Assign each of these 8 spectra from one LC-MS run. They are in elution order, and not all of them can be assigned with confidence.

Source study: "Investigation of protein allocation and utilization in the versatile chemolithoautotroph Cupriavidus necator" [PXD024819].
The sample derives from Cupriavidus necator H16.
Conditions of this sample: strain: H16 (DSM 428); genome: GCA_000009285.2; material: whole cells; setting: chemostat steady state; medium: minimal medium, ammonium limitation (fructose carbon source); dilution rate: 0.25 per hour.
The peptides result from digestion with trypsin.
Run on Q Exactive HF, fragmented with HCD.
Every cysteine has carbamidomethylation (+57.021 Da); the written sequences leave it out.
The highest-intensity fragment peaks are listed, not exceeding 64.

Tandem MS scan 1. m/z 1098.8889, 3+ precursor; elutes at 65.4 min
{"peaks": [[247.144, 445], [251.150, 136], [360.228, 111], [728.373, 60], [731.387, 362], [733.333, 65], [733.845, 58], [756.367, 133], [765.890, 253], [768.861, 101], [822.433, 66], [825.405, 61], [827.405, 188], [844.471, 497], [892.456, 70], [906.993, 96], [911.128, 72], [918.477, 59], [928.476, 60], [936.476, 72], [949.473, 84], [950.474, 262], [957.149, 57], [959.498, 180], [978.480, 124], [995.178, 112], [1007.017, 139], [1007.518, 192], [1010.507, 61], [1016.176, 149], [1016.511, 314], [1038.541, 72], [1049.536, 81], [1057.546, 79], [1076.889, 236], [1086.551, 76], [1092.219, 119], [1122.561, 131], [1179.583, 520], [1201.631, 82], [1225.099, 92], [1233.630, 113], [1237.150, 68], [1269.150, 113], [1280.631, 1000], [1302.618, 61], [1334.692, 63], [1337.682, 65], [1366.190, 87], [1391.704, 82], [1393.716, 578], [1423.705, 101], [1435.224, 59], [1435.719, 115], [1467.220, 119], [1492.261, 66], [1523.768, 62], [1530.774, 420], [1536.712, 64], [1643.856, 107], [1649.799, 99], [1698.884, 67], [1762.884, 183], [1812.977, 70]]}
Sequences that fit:
#1 FVLSN(+0.98)GHASM(+15.99)LQYALLHLTGYDLPMSQLR picked at isotope +2 | highly likely
Peaks accounted for:
- 247.144: b2
- 251.150: internal LH
- 360.228: b3
- 728.373: a7
- 731.387: y6
- 756.367: b7
- 765.890: y13^2+
- 768.861: b14^2+
- 822.433: y14^2+
- 825.405: b15^2+
- 827.405: b8
- 844.471: y7
- 950.474: b17^2+
- 959.498: y8
- 978.480: y26^3+
- 1007.017: b18^2+
- 1007.518: b18^2+ isotope
- 1016.176: y27^3+
- 1016.511: y27^3+ isotope
- 1057.546: b19^2+
- 1076.889: p-64^3+
- 1092.219: p-18^3+
- 1122.561: y9
- 1179.583: y10
- 1201.631: y21-64^2+
- 1225.099: b22^2+
- 1233.630: y21^2+
- 1237.150: y22-64^2+
- 1269.150: y22^2+
- 1280.631: y11
- 1302.618: b12
- 1337.682: y23^2+
- 1366.190: y24^2+
- 1391.704: y25-64^2+
- 1393.716: y12
- 1423.705: y25^2+
- 1435.224: y26-64^2+
- 1435.719: y26-64^2+ isotope
- 1467.220: y26^2+
- 1523.768: y27^2+
- 1530.774: y13
- 1536.712: b14
- 1643.856: y14
- 1649.799: b15
- 1698.884: b16-64
- 1762.884: b16

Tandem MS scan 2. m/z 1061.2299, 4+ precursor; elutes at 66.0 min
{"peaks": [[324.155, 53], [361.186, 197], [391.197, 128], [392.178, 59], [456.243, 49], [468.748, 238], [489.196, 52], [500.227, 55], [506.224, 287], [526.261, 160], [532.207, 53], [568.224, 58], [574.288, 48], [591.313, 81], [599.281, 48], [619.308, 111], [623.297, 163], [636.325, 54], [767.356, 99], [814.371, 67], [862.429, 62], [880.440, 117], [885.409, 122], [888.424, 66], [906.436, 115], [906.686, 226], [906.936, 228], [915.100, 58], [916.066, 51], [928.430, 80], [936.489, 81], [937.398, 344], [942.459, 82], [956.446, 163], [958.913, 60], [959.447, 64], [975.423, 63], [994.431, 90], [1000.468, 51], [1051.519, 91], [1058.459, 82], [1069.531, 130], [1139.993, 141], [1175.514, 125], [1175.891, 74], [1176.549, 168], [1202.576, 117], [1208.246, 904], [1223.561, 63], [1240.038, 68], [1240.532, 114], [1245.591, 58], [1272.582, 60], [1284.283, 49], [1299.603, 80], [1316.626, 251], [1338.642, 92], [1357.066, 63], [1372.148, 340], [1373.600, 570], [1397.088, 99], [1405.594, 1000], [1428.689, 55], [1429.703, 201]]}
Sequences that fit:
#1 VFNPPEGFASQAAIPSM(+15.99)EAYQALCDEAERDYEGFWAR picked at isotope +3 | highly likely
Peaks accounted for:
- 324.155: internal PPE
- 361.186: b3
- 532.207: internal PSM(+15.99)EA
- 599.281: internal PPEGFA
- 636.325: y5
- 888.424: b8
- 928.430: y7
- 937.398: y23^3+
- 958.913: y15^2+
- 994.431: y16^2+
- 1058.459: y17^2+
- 1139.993: y18^2+
- 1175.514: y19^2+
- 1240.038: y20^2+
- 1240.532: y20^2+ isotope
- 1245.591: b12
- 1299.603: b13-17
- 1316.626: b13
- 1357.066: y22^2+
- 1373.600: y23-64^2+
- 1397.088: y23-17^2+
- 1405.594: y23^2+
- 1429.703: b14

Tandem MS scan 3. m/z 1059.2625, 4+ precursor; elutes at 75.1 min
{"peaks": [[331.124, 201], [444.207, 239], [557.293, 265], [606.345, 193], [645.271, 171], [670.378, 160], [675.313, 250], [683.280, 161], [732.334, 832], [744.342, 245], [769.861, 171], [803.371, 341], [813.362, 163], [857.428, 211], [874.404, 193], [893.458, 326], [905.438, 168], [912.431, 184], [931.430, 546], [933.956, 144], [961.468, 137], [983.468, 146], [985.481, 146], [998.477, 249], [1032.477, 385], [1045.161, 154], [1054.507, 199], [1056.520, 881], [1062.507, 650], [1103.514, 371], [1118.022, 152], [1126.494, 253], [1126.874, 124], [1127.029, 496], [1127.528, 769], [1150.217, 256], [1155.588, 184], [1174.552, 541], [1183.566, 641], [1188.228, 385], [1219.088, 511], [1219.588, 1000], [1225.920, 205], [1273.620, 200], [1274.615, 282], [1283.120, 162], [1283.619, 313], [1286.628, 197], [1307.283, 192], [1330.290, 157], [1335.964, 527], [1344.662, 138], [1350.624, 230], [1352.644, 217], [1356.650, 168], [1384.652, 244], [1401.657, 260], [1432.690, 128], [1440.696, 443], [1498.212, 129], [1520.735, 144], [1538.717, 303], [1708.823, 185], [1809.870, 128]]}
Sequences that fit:
#1 LLSDQLN(+0.98)AIMHDPAFQALEGAWTGLHDMVYGTETGTSLK picked at isotope +2 | highly likely
Peaks accounted for:
- 331.124: internal SDQ
- 444.207: internal LSDQ
- 557.293: b5
- 606.345: y6
- 670.378: b6
- 769.861: y14^2+
- 893.458: y9
- 905.438: y17^2+
- 933.956: b17^2+
- 998.477: y18^2+
- 1054.507: p-17^4+
- 1056.520: y10
- 1062.507: y20^2+
- 1118.022: y21-18^2+
- 1127.029: y21^2+
- 1127.528: y21^2+ isotope
- 1155.588: y11
- 1183.566: y22^2+
- 1188.228: y33^3+
- 1219.088: y23^2+
- 1219.588: y23^2+ isotope
- 1225.920: y34^3+
- 1274.615: y24-17^2+
- 1283.120: y24^2+
- 1283.619: y24^2+ isotope
- 1286.628: y12
- 1335.964: y37^3+
- 1352.644: b12
- 1356.650: y25^2+
- 1401.657: y13
- 1432.690: b13-17
- 1440.696: y27^2+
- 1498.212: y28^2+
- 1520.735: b14
- 1538.717: y14
- 1708.823: y16
- 1809.870: y17

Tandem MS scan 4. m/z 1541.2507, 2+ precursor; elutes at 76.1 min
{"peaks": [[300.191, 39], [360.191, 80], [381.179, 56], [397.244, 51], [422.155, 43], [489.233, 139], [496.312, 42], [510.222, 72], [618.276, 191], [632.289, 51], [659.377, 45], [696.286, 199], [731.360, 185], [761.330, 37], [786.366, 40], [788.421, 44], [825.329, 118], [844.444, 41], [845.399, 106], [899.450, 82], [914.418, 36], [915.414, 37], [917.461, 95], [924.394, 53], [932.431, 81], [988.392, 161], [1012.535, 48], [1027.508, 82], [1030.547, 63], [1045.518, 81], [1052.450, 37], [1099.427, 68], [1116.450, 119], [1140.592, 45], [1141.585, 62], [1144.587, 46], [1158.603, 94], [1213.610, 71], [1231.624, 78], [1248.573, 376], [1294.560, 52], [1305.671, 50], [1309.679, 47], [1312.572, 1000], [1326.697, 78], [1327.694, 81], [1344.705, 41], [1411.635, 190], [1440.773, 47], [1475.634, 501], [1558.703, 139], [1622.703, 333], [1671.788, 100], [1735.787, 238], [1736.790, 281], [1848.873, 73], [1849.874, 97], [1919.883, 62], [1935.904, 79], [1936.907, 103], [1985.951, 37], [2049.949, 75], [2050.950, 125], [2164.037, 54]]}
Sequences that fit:
#1 SVLPVYEELNSLLFYPVQYEGEEM(+15.99)SK picked at isotope +2 | almost certain
Peaks accounted for:
- 300.191: b3
- 360.191: internal PVY
- 381.179: y3
- 397.244: b4
- 422.155: internal YEE
- 489.233: internal PVYE
- 496.312: b5
- 510.222: y4
- 618.276: internal PVYEE
- 632.289: y6-64
- 659.377: b6
- 696.286: y6
- 731.360: internal PVYEEL
- 761.330: y7-64
- 788.421: b7
- 825.329: y7
- 899.450: b8-18
- 917.461: b8
- 924.394: y8-64
- 988.392: y8
- 1012.535: b9-18
- 1030.547: b9
- 1052.450: y9-64
- 1099.427: y9-17
- 1116.450: y9
- 1144.587: b10
- 1213.610: b11-18
- 1231.624: b11
- 1248.573: y11-64
- 1294.560: y11-18
- 1312.572: y11
- 1326.697: b12-18
- 1327.694: b12-18 isotope
- 1344.705: b12
- 1411.635: y12-64
- 1440.773: b13-17
- 1475.634: y12
- 1558.703: y13-64
- 1622.703: y13
- 1671.788: y14-64
- 1735.787: y14
- 1736.790: y14 isotope
- 1848.873: y15
- 1849.874: y15 isotope
- 1935.904: y16
- 1936.907: y16 isotope
- 1985.951: y17-64
- 2049.949: y17
- 2050.950: y17 isotope

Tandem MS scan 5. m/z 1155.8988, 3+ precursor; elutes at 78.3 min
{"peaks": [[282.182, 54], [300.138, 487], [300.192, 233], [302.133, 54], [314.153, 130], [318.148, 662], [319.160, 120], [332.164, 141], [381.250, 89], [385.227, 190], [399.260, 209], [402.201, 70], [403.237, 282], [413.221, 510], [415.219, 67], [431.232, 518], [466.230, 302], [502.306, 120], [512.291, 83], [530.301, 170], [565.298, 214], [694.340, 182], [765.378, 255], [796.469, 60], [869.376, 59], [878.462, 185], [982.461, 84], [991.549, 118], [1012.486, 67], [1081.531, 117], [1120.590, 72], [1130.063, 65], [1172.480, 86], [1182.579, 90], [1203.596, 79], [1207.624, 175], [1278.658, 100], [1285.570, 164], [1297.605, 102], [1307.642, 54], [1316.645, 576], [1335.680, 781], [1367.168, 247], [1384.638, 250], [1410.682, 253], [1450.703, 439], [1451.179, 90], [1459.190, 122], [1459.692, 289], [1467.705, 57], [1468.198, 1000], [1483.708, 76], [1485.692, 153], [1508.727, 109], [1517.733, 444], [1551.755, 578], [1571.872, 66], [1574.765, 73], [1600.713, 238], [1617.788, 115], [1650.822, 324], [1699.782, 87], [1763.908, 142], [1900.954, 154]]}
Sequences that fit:
#1 VMSLVNSTPEFTEQHLVTN(+0.98)GASELLAEVFGDK picked at isotope +2 | highly likely
Peaks accounted for:
- 282.182: internal SLV-18
- 300.138: b3-18
- 300.192: internal SLV
- 302.133: y3-17
- 314.153: internal MSL-18
- 318.148: b3
- 319.160: y3
- 332.164: internal MSL
- 402.201: internal VNST
- 403.237: a4
- 413.221: b4-18
- 431.232: b4
- 466.230: y4
- 502.306: a5
- 512.291: b5-18
- 530.301: b5
- 565.298: y5
- 694.340: y6
- 765.378: y7
- 878.462: y8
- 991.549: y9
- 1120.590: y10
- 1130.063: y21^2+
- 1203.596: y22^2+
- 1207.624: y11
- 1278.658: y12
- 1307.642: y24-18^2+
- 1316.645: y24^2+
- 1335.680: y13
- 1367.168: y25^2+
- 1410.682: y26^2+
- 1450.703: y14
- 1459.190: y27-17^2+
- 1459.692: y27-17^2+ isotope
- 1467.705: y27^2+
- 1468.198: y27^2+ isotope
- 1508.727: y28-17^2+
- 1551.755: y15
- 1650.822: y16
- 1763.908: y17
- 1900.954: y18

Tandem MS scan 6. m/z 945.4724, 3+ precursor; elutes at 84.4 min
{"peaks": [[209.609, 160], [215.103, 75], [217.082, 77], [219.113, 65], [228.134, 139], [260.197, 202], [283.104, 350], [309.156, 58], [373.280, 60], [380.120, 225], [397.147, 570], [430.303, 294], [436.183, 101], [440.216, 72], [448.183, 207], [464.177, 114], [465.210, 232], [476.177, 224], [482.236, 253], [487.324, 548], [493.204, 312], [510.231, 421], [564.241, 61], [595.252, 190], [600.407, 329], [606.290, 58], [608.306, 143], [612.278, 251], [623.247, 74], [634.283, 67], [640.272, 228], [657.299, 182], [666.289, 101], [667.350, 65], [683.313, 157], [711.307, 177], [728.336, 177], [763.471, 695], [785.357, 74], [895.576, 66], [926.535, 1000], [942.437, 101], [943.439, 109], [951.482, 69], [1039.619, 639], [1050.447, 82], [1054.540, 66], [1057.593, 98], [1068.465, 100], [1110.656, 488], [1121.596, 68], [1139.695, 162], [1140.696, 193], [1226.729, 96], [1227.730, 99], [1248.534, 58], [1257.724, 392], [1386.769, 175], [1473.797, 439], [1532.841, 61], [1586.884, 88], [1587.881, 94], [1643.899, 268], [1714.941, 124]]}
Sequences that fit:
#1 DGQNLFAGN(-17.03)GYAGLSEFALYYIGGIIK | about even
#2 DGQN(-17.03)LFAGNGYAGLSEFALYYIGGIIK | less likely
#3 DGQ(-17.03)NLFAGNGYAGLSEFALYYIGGIIK | less likely
The site of the modification is ambiguous.
Peaks accounted for (best match):
- 217.082: internal SE
- 219.113: internal FA
- 228.134: internal NL
- 260.197: y2
- 283.104: b3-18
- 373.280: y3
- 397.147: b4-18
- 430.303: y4
- 440.216: internal LYY
- 487.324: y5
- 510.231: b5-18
- 600.407: y6
- 657.299: b6-18
- 728.336: b7-18
- 763.471: y7
- 785.357: b8-18
- 926.535: y8
- 1039.619: y9
- 1110.656: y10
- 1248.534: b13
- 1257.724: y11
- 1386.769: y12
- 1473.797: y13
- 1586.884: y14
- 1587.881: y14 isotope
- 1643.899: y15
- 1714.941: y16

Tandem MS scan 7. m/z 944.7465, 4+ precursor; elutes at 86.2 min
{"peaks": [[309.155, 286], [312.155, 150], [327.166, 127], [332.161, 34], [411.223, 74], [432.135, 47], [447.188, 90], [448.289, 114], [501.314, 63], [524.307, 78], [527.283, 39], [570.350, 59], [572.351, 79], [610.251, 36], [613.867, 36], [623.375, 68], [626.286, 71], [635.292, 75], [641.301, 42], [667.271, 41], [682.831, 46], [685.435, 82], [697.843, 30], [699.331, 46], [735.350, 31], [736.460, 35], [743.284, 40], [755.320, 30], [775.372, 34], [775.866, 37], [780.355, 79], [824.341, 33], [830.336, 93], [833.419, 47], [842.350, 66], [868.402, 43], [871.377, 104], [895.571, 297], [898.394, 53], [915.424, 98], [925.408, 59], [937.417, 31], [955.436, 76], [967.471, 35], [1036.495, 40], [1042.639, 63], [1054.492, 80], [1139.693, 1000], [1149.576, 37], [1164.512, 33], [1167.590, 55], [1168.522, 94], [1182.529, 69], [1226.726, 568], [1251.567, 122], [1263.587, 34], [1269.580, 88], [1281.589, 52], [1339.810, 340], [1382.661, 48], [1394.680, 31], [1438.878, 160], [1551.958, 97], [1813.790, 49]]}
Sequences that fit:
#1 YPAN(+0.98)YGYIPQTLSGDGDPVDVLVLSPFPILAGAVVR picked at isotope +1 | highly likely
Peaks accounted for:
- 309.155: internal PQT-18
- 312.155: internal DPV
- 327.166: internal PQT
- 332.161: b3
- 411.223: internal PVDV
- 447.188: b4
- 448.289: y9^2+
- 501.314: y5
- 524.307: internal PVDVL
- 527.283: internal PQTLS
- 570.350: y11^2+
- 572.351: y6
- 610.251: b5
- 613.867: y12^2+
- 623.375: internal PVDVLV
- 667.271: b6
- 685.435: y7
- 830.336: b7
- 895.571: y9
- 925.408: b8-18
- 1042.639: y10
- 1139.693: y11
- 1168.522: b10
- 1226.726: y12
- 1251.567: b11-18
- 1269.580: b11
- 1339.810: y13
- 1382.661: b12
- 1438.878: y14
- 1551.958: y15
- 1813.790: b17

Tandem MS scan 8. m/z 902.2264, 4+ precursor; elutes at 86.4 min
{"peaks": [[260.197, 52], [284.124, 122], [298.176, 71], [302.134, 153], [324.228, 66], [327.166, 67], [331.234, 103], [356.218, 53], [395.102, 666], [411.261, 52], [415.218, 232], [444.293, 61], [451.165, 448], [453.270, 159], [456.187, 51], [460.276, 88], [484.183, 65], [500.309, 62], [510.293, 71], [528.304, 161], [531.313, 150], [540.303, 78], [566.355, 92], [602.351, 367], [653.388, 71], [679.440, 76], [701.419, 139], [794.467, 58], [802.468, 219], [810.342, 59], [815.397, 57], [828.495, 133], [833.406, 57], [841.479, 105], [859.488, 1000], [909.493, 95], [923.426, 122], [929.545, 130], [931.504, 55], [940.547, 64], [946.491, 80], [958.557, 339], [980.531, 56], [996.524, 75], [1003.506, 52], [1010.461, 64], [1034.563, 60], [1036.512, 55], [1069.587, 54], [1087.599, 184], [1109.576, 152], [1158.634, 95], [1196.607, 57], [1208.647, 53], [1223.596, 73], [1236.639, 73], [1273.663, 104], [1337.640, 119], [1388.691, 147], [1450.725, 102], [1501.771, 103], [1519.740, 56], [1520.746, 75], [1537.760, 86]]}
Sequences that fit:
#1 ATELLGTM(+15.99)LGGYNISPLIELLDDAEVGTVAAEALK picked at isotope +2 | almost certain
Peaks accounted for:
- 260.197: y2
- 284.124: b3-18
- 298.176: internal ISP
- 302.134: b3
- 324.228: internal PLI
- 331.234: y3
- 356.218: internal ELL
- 411.261: internal ISPL
- 415.218: b4
- 453.270: internal PLIE
- 460.276: y4
- 500.309: a5
- 510.293: b5-18
- 528.304: b5
- 531.313: y5
- 566.355: internal PLIEL
- 602.351: y6
- 679.440: internal PLIELL
- 701.419: y7
- 802.468: y8
- 815.397: b8-18
- 833.406: b8
- 841.479: y9-18
- 859.488: y9
- 940.547: y10-18
- 946.491: b9
- 958.557: y10
- 1003.506: b10
- 1069.587: y11-18
- 1087.599: y11
- 1158.634: y12
- 1223.596: b12
- 1273.663: y13
- 1337.640: b13
- 1388.691: y14
- 1450.725: b14
- 1501.771: y15
- 1519.740: b15-18
- 1520.746: b15-18 isotope
- 1537.760: b15